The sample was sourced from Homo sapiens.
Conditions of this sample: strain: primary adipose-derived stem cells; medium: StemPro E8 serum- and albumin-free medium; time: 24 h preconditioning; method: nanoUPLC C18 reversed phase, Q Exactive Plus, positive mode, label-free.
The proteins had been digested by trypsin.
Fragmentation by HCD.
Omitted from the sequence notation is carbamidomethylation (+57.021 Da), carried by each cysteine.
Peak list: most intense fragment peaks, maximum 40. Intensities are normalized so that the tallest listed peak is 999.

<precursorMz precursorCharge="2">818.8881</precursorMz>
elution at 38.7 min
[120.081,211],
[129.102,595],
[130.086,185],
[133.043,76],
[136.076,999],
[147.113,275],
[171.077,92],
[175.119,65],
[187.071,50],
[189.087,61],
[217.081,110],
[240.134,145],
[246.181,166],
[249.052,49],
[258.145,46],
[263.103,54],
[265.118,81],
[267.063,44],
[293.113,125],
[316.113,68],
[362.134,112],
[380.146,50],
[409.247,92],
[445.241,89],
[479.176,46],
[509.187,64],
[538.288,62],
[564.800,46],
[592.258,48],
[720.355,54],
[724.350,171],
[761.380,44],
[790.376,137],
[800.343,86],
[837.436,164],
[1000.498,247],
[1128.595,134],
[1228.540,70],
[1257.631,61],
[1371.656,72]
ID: N[Deamidated]TYEKYLGEEYVK
Match probability: 99%
Elemental formula: C75H109N15O26
Monoisotopic mass: 1635.7668 Da
Observed mass: 1635.762 Da
Order not fixed by the main ion series: G8-E9
Peak annotations:
136.076,imm Y
129.102,y1-H2O
147.113,y1
1000.498,y8
130.086,y1-NH3
724.350,y6
246.181,y2
837.436,y7
240.134,internal-EK-H2O
1128.595,y9
293.113,internal-YE
362.134,b3-H2O
217.081,b2
409.247,y3
800.343,b6
265.118,internal-TY
1228.540,b10
316.113,internal-GEE
509.187,b4
538.288,y4
189.087,a2
1257.631,y10
187.071,internal-GE
380.146,b3
564.800,y9++
479.176,internal-GEEY
258.145,internal-EK
761.380,y12++